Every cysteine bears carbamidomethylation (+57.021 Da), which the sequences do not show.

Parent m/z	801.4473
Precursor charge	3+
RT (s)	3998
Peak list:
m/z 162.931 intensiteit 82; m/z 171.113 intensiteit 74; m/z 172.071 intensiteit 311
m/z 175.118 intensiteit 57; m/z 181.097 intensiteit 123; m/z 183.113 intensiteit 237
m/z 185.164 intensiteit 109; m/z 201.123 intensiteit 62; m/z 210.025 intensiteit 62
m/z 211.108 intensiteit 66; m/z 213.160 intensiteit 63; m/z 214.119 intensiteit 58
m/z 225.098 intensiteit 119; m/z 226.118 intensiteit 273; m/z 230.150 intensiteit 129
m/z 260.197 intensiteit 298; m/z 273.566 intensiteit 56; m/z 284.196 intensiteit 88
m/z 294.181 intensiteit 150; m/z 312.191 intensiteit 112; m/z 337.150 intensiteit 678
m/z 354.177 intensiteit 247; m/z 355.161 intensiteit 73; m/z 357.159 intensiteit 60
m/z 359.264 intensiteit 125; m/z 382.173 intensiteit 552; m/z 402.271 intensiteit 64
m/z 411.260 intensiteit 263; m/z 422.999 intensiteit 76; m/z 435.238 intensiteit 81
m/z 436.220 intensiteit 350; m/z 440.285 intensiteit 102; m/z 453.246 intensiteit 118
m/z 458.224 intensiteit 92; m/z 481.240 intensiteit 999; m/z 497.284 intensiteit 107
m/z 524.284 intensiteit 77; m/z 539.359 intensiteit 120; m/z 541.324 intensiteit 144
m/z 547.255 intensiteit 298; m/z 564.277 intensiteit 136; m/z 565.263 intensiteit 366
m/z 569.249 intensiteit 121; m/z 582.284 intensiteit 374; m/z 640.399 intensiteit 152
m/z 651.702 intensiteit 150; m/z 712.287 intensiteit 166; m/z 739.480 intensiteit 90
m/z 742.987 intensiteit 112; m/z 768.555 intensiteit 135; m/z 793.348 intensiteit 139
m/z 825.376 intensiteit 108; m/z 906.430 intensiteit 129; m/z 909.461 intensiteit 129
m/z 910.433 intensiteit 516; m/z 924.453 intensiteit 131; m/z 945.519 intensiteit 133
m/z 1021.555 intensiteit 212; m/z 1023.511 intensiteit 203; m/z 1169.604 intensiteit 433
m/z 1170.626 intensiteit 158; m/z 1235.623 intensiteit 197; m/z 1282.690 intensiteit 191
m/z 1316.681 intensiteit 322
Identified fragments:
260.197 y_2 +IK
359.264 y_3 +V
945.519 y_8
1169.604 y_10 +SH
1282.690 y_11 +I
211.108 b_2 +[Gln->pyro-Glu]-QV
382.173 b_4 +GN
481.240 b_5 +V
582.284 b_6 +T
1021.555 b_10
564.277 b_6-H2O
565.263 b_6-NH3
183.113 a_2
354.177 a_4
453.246 a_5
294.181 internal PTI-H2O
312.191 internal PTI
411.260 internal PTIV
440.285 internal KPTI
458.224 internal DDKV
Best candidate: [Gln->pyro-Glu]-QVGNVTKPTIVISHEDDKVVIK (prob. 90%)
Modified residues: cyclisation to pyroglutamate on the N-terminus | Formula: C107H180N28O34 | Calculated mass: 2401.3217 Da | Mass error: -0.7 ppm | Neutral mass: 2401.320 Da | Stretches of unproven order: Q1-V2, G3-N4, K7-I10, S13-H14, E15-V19, I21-K22

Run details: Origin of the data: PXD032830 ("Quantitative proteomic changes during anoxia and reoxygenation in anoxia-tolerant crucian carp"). Digestion: trypsin. Measurements were performed with Q Exactive as the instrument.